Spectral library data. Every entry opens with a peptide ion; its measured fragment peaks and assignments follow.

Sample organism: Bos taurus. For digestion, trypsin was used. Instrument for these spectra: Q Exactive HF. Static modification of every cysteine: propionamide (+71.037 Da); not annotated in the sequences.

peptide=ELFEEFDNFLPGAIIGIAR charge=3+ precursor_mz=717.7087
155.082	47	internal PG
157.133	43	?
171.113	73	internal IG
175.119	95	y1
179.736	36	?
207.113	287	?
215.138	63	a2
226.120	144	internal PGA
235.107	168	?
243.133	73	b2
243.946	40	?
244.092	39	?
246.092	33	?
262.151	50	?
263.107	74	?
263.140	208	?
277.118	98	internal FE
287.138	40	?
302.115	44	?
303.571	75	?
311.209	60	?
339.203	86	internal LPGA
372.189	37	b3-H2O
390.200	49	b3
415.201	60	?
416.261	123	y4
432.257	79	?
434.275	216	y9++
459.225	36	?
473.223	57	?
529.344	117	y5
579.323	87	?
613.864	42	?
630.278	71	b5-H2O
642.428	90	y6
706.304	39	?
707.379	68	?
713.471	69	y7
732.324	47	?
770.489	139	y8
771.480	52	?
775.315	41	?
795.372	67	?
822.857	58	?
828.499	56	?
836.422	111	?
846.366	78	?
867.539	999	y9
878.897	51	?
879.409	86	?
907.468	182	?
910.382	44	b7
940.552	47	?
945.436	62	?
1024.427	85	b8
1153.478	81	b9-H2O
1171.499	100	b9
Conf.: 99%

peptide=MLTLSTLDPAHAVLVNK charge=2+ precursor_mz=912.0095
129.102	246	y1-H2O
130.065	155	?
187.145	198	?
217.137	281	a2
239.046	134	?
245.131	307	b2
246.584	154	?
261.156	389	y2
303.558	360	?
328.166	319	b3-H2O
346.178	587	b3
360.221	173	y3
431.266	161	?
473.309	212	y4
688.409	212	?
790.455	185	?
948.557	999	y9
1063.585	399	y10
1176.659	215	y11
1277.692	250	?
1364.743	414	y13
Conf.: 99%

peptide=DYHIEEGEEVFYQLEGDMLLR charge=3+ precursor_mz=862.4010
181.098	103	?
183.150	104	?
187.072	66	internal EG
195.074	63	?
197.128	86	?
199.180	71	?
211.144	133	?
215.140	82	internal IE-CO
225.123	72	internal IE-H2O
229.118	78	internal EV
242.151	122	internal QL
243.133	88	internal IE
247.144	63	internal VF
270.182	76	?
283.143	252	internal FY-CO
284.160	72	?
288.203	167	y2
292.130	341	internal YQ
303.573	77	?
311.138	93	internal FY
342.203	68	?
401.287	139	y3
405.214	75	internal YQL
415.183	74	internal GEEV
416.159	309	b3
439.194	83	internal FYQ
455.286	90	?
463.774	93	?
529.239	217	b4
532.326	407	y4
546.302	99	?
551.725	106	b9++
581.274	65	?
601.255	90	b10++
617.335	110	?
647.349	106	y5
658.280	159	b5
704.375	920	y6
716.406	70	?
727.384	142	?
728.397	86	?
787.324	132	b6
815.412	79	y7-H2O
833.418	999	y7
835.414	132	?
845.367	77	?
913.476	95	?
926.546	569	?
927.549	590	?
928.539	154	?
946.501	806	y8
973.389	223	b8
1027.060	78	?
1057.527	221	y9-NH3
1074.568	431	y9
1102.428	825	b9
1154.681	73	?
1169.516	90	?
1170.548	66	?
1201.504	769	b10
1237.625	339	y10
1348.575	329	b11
1384.687	175	y11
Conf.: 99%